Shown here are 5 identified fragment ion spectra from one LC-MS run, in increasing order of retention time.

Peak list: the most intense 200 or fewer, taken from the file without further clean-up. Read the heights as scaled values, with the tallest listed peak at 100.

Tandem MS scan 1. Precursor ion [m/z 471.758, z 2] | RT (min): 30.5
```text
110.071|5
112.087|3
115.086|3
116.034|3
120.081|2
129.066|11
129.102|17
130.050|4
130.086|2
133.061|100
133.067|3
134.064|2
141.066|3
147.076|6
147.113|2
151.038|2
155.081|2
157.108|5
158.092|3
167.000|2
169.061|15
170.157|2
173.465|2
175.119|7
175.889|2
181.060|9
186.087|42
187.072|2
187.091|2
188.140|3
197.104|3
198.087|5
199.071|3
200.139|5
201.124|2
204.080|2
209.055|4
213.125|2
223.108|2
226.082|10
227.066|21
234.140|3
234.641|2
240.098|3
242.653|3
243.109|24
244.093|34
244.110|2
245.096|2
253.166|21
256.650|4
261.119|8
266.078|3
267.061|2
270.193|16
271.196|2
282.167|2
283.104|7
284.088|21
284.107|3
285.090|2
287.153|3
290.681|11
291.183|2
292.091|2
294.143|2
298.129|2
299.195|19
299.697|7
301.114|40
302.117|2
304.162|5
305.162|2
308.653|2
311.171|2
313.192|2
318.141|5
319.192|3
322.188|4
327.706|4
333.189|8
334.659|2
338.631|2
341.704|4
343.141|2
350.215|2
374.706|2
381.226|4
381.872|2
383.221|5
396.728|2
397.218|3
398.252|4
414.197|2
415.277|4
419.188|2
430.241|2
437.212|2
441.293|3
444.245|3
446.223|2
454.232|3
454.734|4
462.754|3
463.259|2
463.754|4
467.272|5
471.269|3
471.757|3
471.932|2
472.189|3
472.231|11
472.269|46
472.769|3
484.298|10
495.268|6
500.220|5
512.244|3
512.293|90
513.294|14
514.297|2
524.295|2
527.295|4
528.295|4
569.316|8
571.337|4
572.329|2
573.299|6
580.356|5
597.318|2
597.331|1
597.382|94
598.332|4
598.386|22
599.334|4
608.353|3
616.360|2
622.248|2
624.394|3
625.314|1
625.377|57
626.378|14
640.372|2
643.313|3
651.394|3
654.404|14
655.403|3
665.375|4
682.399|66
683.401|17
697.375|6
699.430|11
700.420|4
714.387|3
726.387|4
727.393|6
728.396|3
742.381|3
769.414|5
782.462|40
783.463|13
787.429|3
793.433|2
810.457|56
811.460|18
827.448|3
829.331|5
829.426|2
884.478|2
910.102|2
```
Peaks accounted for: [(133.061, "y1"), (261.119, "y2"), (318.141, "y3"), (829.426, "y7"), (270.193, "b2"), (398.252, "b3"), (512.293, "b4"), (256.650, "b4 2+"), (625.377, "b5"), (313.192, "b5 2+"), (682.399, "b6"), (341.704, "b6 2+"), (810.457, "b7"), (116.034, "y1-NH3"), (243.109, "y2-H2O"), (244.093, "y2-NH3"), (301.114, "y3-NH3"), (414.197, "y4-NH3"), (253.166, "b2-NH3"), (381.226, "b3-NH3"), (495.268, "b4-NH3"), (608.353, "b5-NH3"), (665.375, "b6-NH3"), (333.189, "b6-NH3 2+"), (793.433, "b7-NH3"), (396.728, "b7-H2O 2+"), (397.218, "b7-NH3 2+"), (484.298, "a4"), (597.382, "a5"), (654.404, "a6"), (782.462, "a7"), (462.754, "p-H2O 2+"), (471.757, "p 2+"), (158.092, "internal-GQ-CO"), (186.087, "internal-GQ"), (112.087, "immonium R-NH3"), (134.064, "y1 isotope"), (187.091, "internal-GQ isotope"), (244.110, "y2-H2O isotope"), (245.096, "y2-NH3 isotope"), (271.196, "b2 isotope"), (302.117, "y3-NH3 isotope"), (463.259, "p-H2O 2+ isotope"), (513.294, "b4 isotope"), (514.297, "b4 2nd isotope"), (598.386, "a5 isotope"), (626.378, "b5 isotope"), (655.403, "a6 isotope"), (683.401, "b6 isotope"), (783.463, "a7 isotope"), (811.460, "b7 isotope")]
Candidate peptides: {"LRQNIGQN": "confident, 99%"}

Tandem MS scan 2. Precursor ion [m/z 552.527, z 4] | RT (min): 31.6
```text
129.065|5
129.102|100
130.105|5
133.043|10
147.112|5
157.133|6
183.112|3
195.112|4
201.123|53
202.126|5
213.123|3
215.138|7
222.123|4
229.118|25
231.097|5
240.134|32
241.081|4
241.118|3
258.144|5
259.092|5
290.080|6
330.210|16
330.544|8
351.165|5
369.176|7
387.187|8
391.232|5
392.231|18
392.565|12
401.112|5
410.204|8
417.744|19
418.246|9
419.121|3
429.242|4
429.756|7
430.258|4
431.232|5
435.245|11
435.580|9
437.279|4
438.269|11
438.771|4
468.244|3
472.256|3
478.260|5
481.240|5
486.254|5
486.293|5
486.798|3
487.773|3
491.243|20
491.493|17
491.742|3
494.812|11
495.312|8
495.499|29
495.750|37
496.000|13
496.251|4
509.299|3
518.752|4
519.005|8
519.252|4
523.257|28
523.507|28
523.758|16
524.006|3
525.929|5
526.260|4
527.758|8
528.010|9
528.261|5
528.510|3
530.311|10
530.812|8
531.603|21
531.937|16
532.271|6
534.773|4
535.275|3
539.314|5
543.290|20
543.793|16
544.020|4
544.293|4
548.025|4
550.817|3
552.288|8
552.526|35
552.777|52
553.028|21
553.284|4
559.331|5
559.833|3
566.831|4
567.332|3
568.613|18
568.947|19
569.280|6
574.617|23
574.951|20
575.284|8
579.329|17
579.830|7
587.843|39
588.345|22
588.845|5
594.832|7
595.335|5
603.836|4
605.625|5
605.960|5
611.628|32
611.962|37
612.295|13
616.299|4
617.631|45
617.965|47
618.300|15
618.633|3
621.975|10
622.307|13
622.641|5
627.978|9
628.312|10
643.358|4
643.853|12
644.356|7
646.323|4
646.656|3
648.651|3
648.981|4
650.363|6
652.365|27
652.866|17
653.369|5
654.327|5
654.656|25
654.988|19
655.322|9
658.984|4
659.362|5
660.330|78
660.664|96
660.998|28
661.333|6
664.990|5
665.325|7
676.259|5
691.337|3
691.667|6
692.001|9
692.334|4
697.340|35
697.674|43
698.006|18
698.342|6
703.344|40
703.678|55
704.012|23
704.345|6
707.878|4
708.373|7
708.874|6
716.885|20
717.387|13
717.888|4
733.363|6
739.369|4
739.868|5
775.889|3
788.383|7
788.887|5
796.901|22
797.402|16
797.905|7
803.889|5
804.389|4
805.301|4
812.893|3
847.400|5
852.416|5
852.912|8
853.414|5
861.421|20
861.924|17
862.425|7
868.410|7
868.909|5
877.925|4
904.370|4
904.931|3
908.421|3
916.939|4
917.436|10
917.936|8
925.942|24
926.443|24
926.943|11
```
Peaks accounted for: [(438.269, "y7 2+"), (494.812, "y8 2+"), (330.210, "y8 3+"), (559.331, "y9 2+"), (587.843, "y10 2+"), (392.231, "y10 3+"), (652.365, "y11 2+"), (435.245, "y11 3+"), (716.885, "y12 2+"), (478.260, "y12 3+"), (796.901, "y13 2+"), (531.603, "y13 3+"), (861.421, "y14 2+"), (574.617, "y14 3+"), (925.942, "y15 2+"), (617.631, "y15 3+"), (660.330, "y16 3+"), (495.499, "y16 4+"), (703.344, "y17 3+"), (527.758, "y17 4+"), (229.118, "b2"), (486.254, "b4"), (904.370, "b7"), (429.756, "y7-NH3 2+"), (486.293, "y8-NH3 2+"), (550.817, "y9-NH3 2+"), (579.329, "y10-NH3 2+"), (643.358, "y11-H2O 2+"), (643.853, "y11-NH3 2+"), (707.878, "y12-H2O 2+"), (708.373, "y12-NH3 2+"), (788.383, "y13-NH3 2+"), (852.416, "y14-H2O 2+"), (852.912, "y14-NH3 2+"), (916.939, "y15-H2O 2+"), (917.436, "y15-NH3 2+"), (468.244, "b4-H2O"), (201.123, "a2"), (548.025, "p-H2O 4+"), (552.526, "p 4+"), (231.097, "internal-EE-CO"), (240.134, "internal-EK-H2O"), (241.081, "internal-EE-H2O"), (258.144, "internal-EK"), (259.092, "internal-EE"), (290.080, "internal-EC(cam)"), (369.176, "internal-EKE-H2O"), (387.187, "internal-EKE"), (401.112, "internal-EEC(cam)-H2O"), (419.121, "internal-EEC(cam)"), (133.043, "immonium C(cam)"), (202.126, "a2 isotope"), (330.544, "y8 3+ isotope"), (392.565, "y10 3+ isotope"), (430.258, "y7-NH3 2+ isotope"), (435.580, "y11 3+ isotope"), (438.771, "y7 2+ isotope"), (486.798, "y8-NH3 2+ isotope"), (495.312, "y8 2+ isotope"), (495.750, "y16 4+ isotope"), (496.000, "y16 4+ 2nd isotope"), (496.251, "y16 4+ 3rd isotope"), (528.010, "y17 4+ isotope"), (528.261, "y17 4+ 2nd isotope"), (528.510, "y17 4+ 3rd isotope"), (531.937, "y13 3+ isotope"), (532.271, "y13 3+ 2nd isotope"), (552.777, "p 4+ isotope"), (553.028, "p 4+ 2nd isotope"), (559.833, "y9 2+ isotope"), (574.951, "y14 3+ isotope"), (575.284, "y14 3+ 2nd isotope"), (579.830, "y10-NH3 2+ isotope"), (588.345, "y10 2+ isotope"), (588.845, "y10 2+ 2nd isotope"), (617.965, "y15 3+ isotope"), (618.300, "y15 3+ 2nd isotope"), (618.633, "y15 3+ 3rd isotope"), (644.356, "y11-NH3 2+ isotope"), (652.866, "y11 2+ isotope"), (653.369, "y11 2+ 2nd isotope"), (660.664, "y16 3+ isotope"), (660.998, "y16 3+ 2nd isotope"), (661.333, "y16 3+ 3rd isotope"), (703.678, "y17 3+ isotope"), (704.012, "y17 3+ 2nd isotope"), (704.345, "y17 3+ 3rd isotope"), (708.874, "y12-NH3 2+ isotope"), (717.387, "y12 2+ isotope"), (717.888, "y12 2+ 2nd isotope"), (788.887, "y13-NH3 2+ isotope"), (797.402, "y13 2+ isotope"), (797.905, "y13 2+ 2nd isotope"), (853.414, "y14-NH3 2+ isotope"), (861.924, "y14 2+ isotope"), (862.425, "y14 2+ 2nd isotope"), (917.936, "y15-NH3 2+ isotope"), (926.443, "y15 2+ isotope"), (926.943, "y15 2+ 2nd isotope")]
Candidate peptides: {"VEKEEC(cam)EEGEIPRPRPRP": "confident, 99%"}

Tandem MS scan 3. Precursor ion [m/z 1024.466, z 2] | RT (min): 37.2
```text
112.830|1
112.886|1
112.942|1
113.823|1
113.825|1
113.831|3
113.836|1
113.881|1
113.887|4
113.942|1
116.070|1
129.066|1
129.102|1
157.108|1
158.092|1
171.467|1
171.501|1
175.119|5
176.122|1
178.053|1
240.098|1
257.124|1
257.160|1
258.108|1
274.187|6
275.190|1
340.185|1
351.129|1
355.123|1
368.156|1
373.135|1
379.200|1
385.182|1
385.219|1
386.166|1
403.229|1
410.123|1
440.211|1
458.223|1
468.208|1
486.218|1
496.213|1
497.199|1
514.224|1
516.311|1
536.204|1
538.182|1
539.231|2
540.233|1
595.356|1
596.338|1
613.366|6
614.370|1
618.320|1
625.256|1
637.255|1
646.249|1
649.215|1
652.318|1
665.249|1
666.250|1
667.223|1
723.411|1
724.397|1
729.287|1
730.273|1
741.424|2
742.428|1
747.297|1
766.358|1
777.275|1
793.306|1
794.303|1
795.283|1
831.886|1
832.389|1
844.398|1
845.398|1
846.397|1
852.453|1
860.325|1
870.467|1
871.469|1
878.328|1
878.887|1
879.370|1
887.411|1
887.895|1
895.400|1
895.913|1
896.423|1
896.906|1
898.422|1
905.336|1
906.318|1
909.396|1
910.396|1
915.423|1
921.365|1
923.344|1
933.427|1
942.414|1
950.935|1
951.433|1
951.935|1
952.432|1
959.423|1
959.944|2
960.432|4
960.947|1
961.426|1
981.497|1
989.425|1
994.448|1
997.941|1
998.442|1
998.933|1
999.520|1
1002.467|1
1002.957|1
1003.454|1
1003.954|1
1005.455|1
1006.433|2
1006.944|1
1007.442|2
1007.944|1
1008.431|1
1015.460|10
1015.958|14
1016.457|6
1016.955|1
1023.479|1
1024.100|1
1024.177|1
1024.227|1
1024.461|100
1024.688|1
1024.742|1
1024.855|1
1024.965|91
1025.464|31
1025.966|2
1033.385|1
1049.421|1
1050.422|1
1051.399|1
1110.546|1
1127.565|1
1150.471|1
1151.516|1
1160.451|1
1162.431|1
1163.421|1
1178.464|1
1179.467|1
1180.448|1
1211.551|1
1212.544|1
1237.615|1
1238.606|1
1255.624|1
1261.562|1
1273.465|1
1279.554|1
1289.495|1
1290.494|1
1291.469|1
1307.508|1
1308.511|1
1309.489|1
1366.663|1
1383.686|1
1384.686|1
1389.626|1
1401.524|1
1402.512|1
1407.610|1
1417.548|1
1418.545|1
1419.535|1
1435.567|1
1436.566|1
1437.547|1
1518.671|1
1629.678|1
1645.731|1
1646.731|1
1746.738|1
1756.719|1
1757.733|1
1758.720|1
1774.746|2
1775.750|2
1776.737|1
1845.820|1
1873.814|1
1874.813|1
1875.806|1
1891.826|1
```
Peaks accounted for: [(175.119, "y1"), (274.187, "y2"), (403.229, "y3"), (516.311, "y4"), (613.366, "y5"), (741.424, "y6"), (870.467, "y7"), (1127.565, "y9"), (1255.624, "y10"), (1383.686, "y11"), (831.886, "y13 2+"), (895.913, "y14 2+"), (959.944, "y15 2+"), (258.108, "b2"), (386.166, "b3"), (514.224, "b4"), (665.249, "b5"), (793.306, "b6"), (921.365, "b7"), (1049.421, "b8"), (1178.464, "b9"), (1307.508, "b10"), (1435.567, "b11"), (1774.746, "b14"), (1873.814, "b15"), (157.108, "y1-H2O"), (158.092, "y1-NH3"), (257.160, "y2-NH3"), (385.219, "y3-H2O"), (595.356, "y5-H2O"), (596.338, "y5-NH3"), (723.411, "y6-H2O"), (724.397, "y6-NH3"), (852.453, "y7-H2O"), (981.497, "y8-H2O"), (1110.546, "y9-NH3"), (1237.615, "y10-H2O"), (1238.606, "y10-NH3"), (1366.663, "y11-NH3"), (950.935, "y15-H2O 2+"), (951.433, "y15-NH3 2+"), (240.098, "b2-H2O"), (368.156, "b3-H2O"), (496.213, "b4-H2O"), (497.199, "b4-NH3"), (1160.451, "b9-H2O"), (1289.495, "b10-H2O"), (1417.548, "b11-H2O"), (637.255, "a5"), (1150.471, "a9"), (1845.820, "a15"), (1015.460, "p-H2O 2+"), (1015.958, "p-NH3 2+"), (1024.461, "p 2+"), (257.124, "internal-QQ"), (340.185, "internal-PLE"), (385.182, "internal-QQQ"), (536.204, "internal-QQQE(na)"), (176.122, "y1 isotope"), (275.190, "y2 isotope"), (614.370, "y5 isotope"), (666.250, "b5 isotope"), (742.428, "y6 isotope"), (794.303, "b6 isotope"), (832.389, "y13 2+ isotope"), (871.469, "y7 isotope"), (951.935, "y15-NH3 2+ isotope"), (952.432, "y15-NH3 2+ 2nd isotope"), (1016.457, "p-NH3 2+ isotope"), (1016.955, "p-NH3 2+ 2nd isotope"), (1050.422, "b8 isotope"), (1179.467, "b9 isotope"), (1290.494, "b10-H2O isotope"), (1308.511, "b10 isotope"), (1384.686, "y11 isotope"), (1418.545, "b11-H2O isotope"), (1436.566, "b11 isotope"), (1775.750, "b14 isotope"), (1874.813, "b15 isotope"), (1875.806, "b15 2nd isotope")]
Candidate peptides: {"EQQQEQQQEEQPLEVR and a sodium ion in place of a proton (+21.982 Da), position not fixed by the fragments": "probable, 90%"}

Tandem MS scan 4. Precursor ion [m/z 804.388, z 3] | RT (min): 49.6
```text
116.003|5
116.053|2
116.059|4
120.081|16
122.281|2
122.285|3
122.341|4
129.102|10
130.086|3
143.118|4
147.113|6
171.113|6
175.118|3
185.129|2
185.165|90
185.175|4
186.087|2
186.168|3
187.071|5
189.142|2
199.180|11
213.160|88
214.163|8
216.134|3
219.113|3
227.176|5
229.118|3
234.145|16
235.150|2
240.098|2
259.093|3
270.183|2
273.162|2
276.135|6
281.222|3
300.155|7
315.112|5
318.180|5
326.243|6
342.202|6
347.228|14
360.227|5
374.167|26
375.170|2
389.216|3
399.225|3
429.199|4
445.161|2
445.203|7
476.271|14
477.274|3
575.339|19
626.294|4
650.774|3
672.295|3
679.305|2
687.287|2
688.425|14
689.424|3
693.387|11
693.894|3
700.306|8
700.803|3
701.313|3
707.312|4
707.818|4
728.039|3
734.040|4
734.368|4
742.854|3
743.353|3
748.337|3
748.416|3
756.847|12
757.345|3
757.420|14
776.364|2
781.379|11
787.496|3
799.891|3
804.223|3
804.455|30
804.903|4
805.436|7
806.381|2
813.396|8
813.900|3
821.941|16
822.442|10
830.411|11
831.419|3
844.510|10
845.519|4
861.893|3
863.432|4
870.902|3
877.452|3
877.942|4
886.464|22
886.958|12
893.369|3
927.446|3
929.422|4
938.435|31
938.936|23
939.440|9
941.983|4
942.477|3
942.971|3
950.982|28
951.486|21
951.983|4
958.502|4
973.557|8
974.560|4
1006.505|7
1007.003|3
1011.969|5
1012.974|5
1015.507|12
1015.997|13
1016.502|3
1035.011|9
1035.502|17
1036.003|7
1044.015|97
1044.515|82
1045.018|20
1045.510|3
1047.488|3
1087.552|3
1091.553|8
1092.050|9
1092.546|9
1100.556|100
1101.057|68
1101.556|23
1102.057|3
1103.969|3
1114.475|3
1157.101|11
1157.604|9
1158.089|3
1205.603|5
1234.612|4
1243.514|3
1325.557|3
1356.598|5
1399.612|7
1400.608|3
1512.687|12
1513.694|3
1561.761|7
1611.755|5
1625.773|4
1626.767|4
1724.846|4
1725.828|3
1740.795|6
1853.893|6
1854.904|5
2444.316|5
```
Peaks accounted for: [(175.118, "y1"), (830.411, "y7"), (958.502, "y8"), (1087.552, "y9"), (1234.612, "y10"), (1561.761, "y13"), (781.379, "y13 2+"), (938.435, "y16 2+"), (1011.969, "y17 2+"), (1047.488, "y18 2+"), (171.113, "b2"), (318.180, "b3"), (389.216, "b4"), (929.422, "b9-H2O"), (143.118, "a2"), (120.081, "immonium F"), (831.419, "y7 isotope"), (938.936, "y16 2+ isotope"), (939.440, "y16 2+ 2nd isotope")]
Candidate peptides: {"IGFAFPGC(cam)PETFEKPQQQSSR": "probable, 90%"}

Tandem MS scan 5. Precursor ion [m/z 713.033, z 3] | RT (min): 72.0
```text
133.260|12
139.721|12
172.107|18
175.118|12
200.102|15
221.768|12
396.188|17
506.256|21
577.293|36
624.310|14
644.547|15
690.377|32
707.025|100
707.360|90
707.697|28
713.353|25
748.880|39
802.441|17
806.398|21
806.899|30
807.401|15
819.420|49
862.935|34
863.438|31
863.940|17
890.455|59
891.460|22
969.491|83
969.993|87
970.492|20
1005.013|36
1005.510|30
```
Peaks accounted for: [(175.118, "y1"), (506.256, "y4"), (577.293, "y5"), (690.377, "y6"), (819.420, "y7"), (890.455, "y8"), (748.880, "y14 2+"), (806.398, "y15 2+"), (862.935, "y16 2+"), (969.491, "y19 2+"), (1005.013, "y20 2+"), (200.102, "b2"), (396.188, "b5-NH3"), (172.107, "a2"), (707.025, "p-H2O 3+"), (707.360, "p-H2O 3+ isotope"), (707.697, "p-H2O 3+ 2nd isotope"), (806.899, "y15 2+ isotope"), (807.401, "y15 2+ 2nd isotope"), (863.438, "y16 2+ isotope"), (863.940, "y16 2+ 2nd isotope"), (891.460, "y8 isotope"), (969.993, "y19 2+ isotope"), (970.492, "y19 2+ 2nd isotope"), (1005.510, "y20 2+ isotope")]
Candidate peptides: {"QAGGVLDAIGETIAEIAETTR, carrying a sodium ion in place of a proton (+21.982 Da) at an undetermined site": "probable, 90%"}

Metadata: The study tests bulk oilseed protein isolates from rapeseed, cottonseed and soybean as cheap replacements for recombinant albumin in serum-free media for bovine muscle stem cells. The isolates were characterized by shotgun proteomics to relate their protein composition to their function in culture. Experimental condition: organism: Glycine max; material: soybean protein isolate; extract: alkaline extraction, acid precipitation, soluble at pH 7.2, ultrafiltration 3 kDa. Enzyme: trypsin. Instrument = Orbitrap Exploris 480; fragmentation = HCD.